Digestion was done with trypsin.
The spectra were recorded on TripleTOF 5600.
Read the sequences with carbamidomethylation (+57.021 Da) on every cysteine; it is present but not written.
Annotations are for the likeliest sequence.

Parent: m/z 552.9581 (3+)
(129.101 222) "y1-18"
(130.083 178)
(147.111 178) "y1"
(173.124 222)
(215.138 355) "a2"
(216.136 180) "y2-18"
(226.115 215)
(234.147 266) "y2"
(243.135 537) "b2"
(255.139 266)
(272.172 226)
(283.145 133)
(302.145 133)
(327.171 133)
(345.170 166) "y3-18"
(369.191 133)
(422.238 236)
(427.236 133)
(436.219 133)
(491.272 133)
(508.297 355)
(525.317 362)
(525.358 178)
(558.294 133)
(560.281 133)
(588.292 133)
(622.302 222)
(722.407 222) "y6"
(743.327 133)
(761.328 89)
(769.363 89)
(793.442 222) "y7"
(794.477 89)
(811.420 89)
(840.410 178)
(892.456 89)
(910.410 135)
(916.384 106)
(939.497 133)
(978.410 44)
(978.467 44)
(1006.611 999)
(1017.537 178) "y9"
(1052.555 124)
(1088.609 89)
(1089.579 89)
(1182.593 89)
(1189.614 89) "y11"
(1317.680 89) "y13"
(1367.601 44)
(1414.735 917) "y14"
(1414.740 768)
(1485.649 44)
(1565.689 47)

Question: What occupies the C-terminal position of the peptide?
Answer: The residue is lysine (K).

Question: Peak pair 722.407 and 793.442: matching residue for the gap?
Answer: The interval measures 71.035 and matches alanine (A), residue mass 71.037.

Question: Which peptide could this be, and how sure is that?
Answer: LEPGATASHAFVLESK [99%]

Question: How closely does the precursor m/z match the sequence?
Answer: The calculated value is m/z 552.9579, and the resulting error is +0.4 ppm.